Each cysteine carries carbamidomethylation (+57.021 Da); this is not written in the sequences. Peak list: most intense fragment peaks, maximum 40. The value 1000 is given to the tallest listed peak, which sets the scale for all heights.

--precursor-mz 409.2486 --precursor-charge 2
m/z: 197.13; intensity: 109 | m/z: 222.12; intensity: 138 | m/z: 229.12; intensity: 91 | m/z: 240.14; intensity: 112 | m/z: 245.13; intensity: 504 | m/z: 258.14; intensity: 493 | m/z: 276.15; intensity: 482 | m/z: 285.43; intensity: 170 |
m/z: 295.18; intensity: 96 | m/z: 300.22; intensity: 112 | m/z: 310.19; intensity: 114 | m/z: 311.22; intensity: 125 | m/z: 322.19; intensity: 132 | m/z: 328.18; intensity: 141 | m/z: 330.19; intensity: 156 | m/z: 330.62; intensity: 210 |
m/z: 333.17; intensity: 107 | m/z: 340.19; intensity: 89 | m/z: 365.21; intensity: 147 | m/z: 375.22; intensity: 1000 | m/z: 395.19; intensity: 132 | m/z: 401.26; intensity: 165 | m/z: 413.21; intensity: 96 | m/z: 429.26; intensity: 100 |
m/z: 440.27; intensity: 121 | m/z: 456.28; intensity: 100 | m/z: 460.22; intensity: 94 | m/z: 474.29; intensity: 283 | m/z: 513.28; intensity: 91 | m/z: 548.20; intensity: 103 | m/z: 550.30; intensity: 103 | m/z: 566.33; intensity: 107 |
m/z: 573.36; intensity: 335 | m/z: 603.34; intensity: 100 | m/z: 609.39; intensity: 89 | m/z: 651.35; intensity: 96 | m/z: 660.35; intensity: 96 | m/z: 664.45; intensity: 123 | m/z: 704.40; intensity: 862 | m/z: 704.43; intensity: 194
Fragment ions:
  229.12 VE internal
  245.13 b2
  258.14 y2-H2O
  276.15 y2
  330.19 MVV internal
  375.22 y3
  456.28 y4-H2O
  474.29 y4
  573.36 y5
  704.40 y6
Match: LMVVVEK
Confidence in the match: 0.99
PTMs: none
Theoretical neutral mass: 816.4779 Da
Precursor error: +5.8 ppm
Share of listed intensity explained: 54%
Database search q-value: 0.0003
Source protein: LemA hypothetical (lemA, Q57B67)
Position in protein: 122-128
Measured neutral mass: 816.483 Da
Order not fixed by the main ion series: E6-K7

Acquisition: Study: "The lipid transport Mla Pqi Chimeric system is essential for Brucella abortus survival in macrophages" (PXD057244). Species: Brucella abortus. Sample details: material: cell lysate; extract: Strep-tag affinity pull-down of MpcA (MagStrep XT beads). The peptides come from proteins digested with trypsin. MS instrument: timsTOF Pro.